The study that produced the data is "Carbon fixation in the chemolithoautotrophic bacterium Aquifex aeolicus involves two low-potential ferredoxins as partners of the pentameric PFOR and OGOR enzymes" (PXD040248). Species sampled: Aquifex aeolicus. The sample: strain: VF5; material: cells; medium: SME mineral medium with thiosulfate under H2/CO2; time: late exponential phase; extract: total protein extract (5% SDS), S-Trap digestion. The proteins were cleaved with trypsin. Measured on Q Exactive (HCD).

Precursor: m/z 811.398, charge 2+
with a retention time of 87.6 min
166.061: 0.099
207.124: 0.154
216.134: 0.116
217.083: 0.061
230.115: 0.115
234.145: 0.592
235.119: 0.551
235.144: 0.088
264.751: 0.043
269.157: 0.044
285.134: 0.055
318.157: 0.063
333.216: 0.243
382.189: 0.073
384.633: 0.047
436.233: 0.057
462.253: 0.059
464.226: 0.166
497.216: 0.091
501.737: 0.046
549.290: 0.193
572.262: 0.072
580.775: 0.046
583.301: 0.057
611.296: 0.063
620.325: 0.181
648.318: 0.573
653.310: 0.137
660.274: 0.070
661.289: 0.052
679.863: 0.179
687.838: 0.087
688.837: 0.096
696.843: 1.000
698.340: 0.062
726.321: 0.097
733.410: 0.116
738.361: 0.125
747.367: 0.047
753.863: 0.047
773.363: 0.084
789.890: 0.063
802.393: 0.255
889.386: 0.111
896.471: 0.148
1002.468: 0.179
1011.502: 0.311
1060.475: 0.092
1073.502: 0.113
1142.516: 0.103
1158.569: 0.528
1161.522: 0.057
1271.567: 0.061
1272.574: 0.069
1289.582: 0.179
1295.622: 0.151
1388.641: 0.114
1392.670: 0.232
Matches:
- GATPHFDYIASEVSK - 99%
Mods: none
Molecular formula: C73H108N18O24
Theoretical neutral mass: 1620.7784 Da
Intensity explained: 86%
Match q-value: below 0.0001
Observed mass: 1620.781 Da
Peak identities:
- 207.124: int(PH-CO)
- 216.134: y2-H2O
- 217.083: int(SE)
- 230.115: b3
- 234.145: y2
- 235.119: int(PH)
- 285.134: int(HF)
- 333.216: y3
- 382.189: int(PHF)
- 436.233: a5
- 462.253: y4
- 464.226: b5
- 497.216: int(PHFD)
- 501.737: b9++
- 549.290: y5
- 580.775: b11++
- 583.301: a6
- 611.296: b6
- 620.325: y6
- 648.318: y11++
- 660.274: int(PHFDY)
- 687.838: y12-H2O++
- 696.843: y12++
- 726.321: b7
- 733.410: y7
- 738.361: y13-H2O++
- 747.367: y13++
- 773.363: int(PHFDYI)
- 802.393: p-H2O++
- 889.386: b8
- 896.471: y8
- 1002.468: b9
- 1011.502: y9
- 1073.502: b10
- 1142.516: b11-H2O
- 1158.569: y10
- 1271.567: b12-H2O
- 1272.574: b12-H2O isotope
- 1289.582: b12
- 1295.622: y11
- 1388.641: b13
- 1392.670: y12